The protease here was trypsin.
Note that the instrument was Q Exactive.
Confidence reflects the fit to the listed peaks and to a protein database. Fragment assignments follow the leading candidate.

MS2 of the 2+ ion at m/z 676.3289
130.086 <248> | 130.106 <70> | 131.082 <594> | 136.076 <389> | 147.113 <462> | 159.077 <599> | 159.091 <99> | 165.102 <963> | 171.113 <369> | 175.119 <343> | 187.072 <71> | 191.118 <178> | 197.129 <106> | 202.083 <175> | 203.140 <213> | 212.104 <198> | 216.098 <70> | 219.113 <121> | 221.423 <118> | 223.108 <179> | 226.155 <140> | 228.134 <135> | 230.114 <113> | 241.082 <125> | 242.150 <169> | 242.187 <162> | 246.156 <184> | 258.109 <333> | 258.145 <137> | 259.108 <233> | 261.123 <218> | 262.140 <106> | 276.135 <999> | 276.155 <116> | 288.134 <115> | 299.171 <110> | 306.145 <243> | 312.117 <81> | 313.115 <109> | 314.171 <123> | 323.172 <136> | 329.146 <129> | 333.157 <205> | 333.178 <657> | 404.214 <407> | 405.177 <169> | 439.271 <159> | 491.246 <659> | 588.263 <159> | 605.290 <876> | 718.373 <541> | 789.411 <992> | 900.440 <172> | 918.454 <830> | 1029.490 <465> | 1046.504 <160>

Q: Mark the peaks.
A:
mz,ion
147.113,y1
276.155,y2
333.178,y3
404.214,y4
491.246,y5
605.290,y6
718.373,y7
789.411,y8
918.454,y9
1046.504,y10
159.077,b2
306.145,b3
130.086,y1-NH3
258.145,y2-H2O
588.263,y6-NH3
900.440,y9-H2O
1029.490,y10-NH3
288.134,b3-H2O
131.082,a2
187.072,internal-GE
191.118,internal-AF-CO
202.083,internal-NS
216.098,internal-SAG
219.113,internal-AF
228.134,internal-LN
230.114,internal-QE-CO
258.109,internal-QE
276.135,internal-FQ
299.171,internal-ALN
314.171,internal-EAL
329.146,internal-QEA
405.177,internal-FQE

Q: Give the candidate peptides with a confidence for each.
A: SAFQEALNSAGEK
Probability correct: 0.99
Next best: n/a

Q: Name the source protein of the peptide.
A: Thioredoxin (TXN, O97508), residues 9 to 21.

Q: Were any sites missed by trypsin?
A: Missed sites: 0.

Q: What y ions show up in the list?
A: y1, y2, y3, y4, y5, y6, y7, y8, y9 and y10.